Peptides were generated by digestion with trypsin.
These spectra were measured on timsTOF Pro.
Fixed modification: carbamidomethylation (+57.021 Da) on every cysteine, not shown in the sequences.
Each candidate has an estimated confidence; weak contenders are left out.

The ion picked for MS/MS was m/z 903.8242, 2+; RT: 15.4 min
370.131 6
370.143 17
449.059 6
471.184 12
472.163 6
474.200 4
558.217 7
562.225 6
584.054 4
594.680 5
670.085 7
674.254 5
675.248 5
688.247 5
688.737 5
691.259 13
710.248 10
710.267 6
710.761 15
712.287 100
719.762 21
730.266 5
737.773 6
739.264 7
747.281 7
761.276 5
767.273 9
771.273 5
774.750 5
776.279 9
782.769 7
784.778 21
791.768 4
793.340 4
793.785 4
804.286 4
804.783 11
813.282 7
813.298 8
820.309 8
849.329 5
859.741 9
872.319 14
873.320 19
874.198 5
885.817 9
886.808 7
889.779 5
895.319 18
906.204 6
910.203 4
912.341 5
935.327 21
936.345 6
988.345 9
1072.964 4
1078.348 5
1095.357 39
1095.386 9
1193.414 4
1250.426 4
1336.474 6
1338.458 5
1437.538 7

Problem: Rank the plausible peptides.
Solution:
#1 GKDTCEEDCPGSTMGY | almost certain, 99%

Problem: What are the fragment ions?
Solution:
y7: 712.29
b9: 1095.36
b14^2: 784.78
b8: 935.33
precursor-NH3^2: 895.32
y3: 370.14
b13-NH3^2: 710.76
y8: 872.32
b6: 691.26
y4: 471.18
b15-NH3^2: 804.78
b14-NH3^2: 776.28
b7: 820.31
b15^2: 813.30
b13: 1437.54
y5: 558.22
b13-H2O^2: 710.27
b12: 1336.47
b5: 562.23
b9-NH3: 1078.35
b6-NH3: 674.25
b15-H2O^2: 804.29
internal PGSTM: 474.20

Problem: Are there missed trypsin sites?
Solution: Number missed: 1, directly after K2.

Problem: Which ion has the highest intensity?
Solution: The peak at m/z 712.287 is the ion y7, which here means the last 7 residues (PGSTMGY), charge 1+.